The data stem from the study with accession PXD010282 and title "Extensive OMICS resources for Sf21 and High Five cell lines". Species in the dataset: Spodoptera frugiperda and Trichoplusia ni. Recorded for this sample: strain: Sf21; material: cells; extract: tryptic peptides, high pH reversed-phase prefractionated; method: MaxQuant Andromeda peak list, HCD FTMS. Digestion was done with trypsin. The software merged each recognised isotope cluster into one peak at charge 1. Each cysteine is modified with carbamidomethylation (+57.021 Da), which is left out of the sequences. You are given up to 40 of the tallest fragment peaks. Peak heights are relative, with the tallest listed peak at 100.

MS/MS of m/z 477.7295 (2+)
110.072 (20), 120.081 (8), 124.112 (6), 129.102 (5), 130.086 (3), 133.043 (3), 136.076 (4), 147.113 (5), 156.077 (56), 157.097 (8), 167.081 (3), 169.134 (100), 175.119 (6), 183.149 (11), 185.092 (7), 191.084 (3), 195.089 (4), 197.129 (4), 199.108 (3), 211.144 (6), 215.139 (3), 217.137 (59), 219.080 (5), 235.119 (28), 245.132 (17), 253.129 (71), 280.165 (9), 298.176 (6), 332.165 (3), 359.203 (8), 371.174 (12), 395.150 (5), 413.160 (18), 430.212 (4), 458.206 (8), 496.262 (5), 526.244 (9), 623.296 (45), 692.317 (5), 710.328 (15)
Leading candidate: LMSPICPH
Posterior probability: 99%
Modified residues: only the fixed ones | Formula: C41H67N11O11S2 | Theoretical neutral mass: 953.4463 Da | Explained intensity: 72% | Backbone bonds with an ion: 6 of 7 | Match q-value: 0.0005 | Precursor neutral mass: 953.444 Da | Termini: one end was not made by the enzyme
Fragment ions: y_2+ = 253.13, a_2+ = 217.14, y_1+ = 156.08, y_5+ = 623.30, y_2-H2O+ = 235.12, imm. H = 110.07, y_3+ = 413.16, b_2+ = 245.13, y_6+ = 710.33, internal-PIC = 371.17, internal-PI-CO = 183.15, internal-SPI-H2O = 280.17, y_4+ = 526.24, internal-SP-CO = 157.10, internal-SPIC = 458.21, internal-SP = 185.09, internal-SPI = 298.18, internal-PI = 211.14, internal-MS = 219.08, y_6-H2O+ = 692.32, y_3-H2O+ = 395.15, internal-SP-H2O = 167.08, imm. C(cam) = 133.04, b_3+ = 332.17, internal-MS-CO = 191.08